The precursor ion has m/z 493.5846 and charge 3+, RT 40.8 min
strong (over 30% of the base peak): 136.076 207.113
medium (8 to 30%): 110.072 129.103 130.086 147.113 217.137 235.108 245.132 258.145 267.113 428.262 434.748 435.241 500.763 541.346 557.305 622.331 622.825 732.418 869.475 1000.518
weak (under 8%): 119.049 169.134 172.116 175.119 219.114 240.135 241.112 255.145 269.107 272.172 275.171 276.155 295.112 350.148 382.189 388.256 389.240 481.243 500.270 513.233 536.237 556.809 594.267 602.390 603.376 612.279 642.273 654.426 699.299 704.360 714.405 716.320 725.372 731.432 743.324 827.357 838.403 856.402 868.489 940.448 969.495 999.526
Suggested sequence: AYMLMHETILQ(+0.98)K, 99%
Modified residues: deamidation on Q11; Monoisotopic mass: 1477.7309 Da; Intensity explained: 67%; Cleavages seen: 10 of 11; Order not fixed by the main ion series: T8-I9
Peak annotations: 147.113: y1, 276.155: y2, 389.240: y3, 603.376: y5, 732.418: y6, 869.475: y7, 435.241: y7++, 1000.518: y8, 500.763: y8++, 557.305: y9++, 622.825: y10++, 704.360: y11++, 235.108: b2, 129.103: y1-H2O, 130.086: y1-NH3, 258.145: y2-H2O, 714.405: y6-H2O, 207.113: a2, 217.137: int. ML-CO, 241.112: int. MH-CO, 245.132: int. ML, 269.107: int. MH, 295.112: int. YM, 382.189: int. LMH, 481.243: int. HETI, 513.233: int. MLMH, 110.072: immonium H, 136.076: immonium Y

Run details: The sample was prepared from Homo sapiens. The protein sample was treated with trypsin for digestion. For these spectra the fragmentation method was HCD.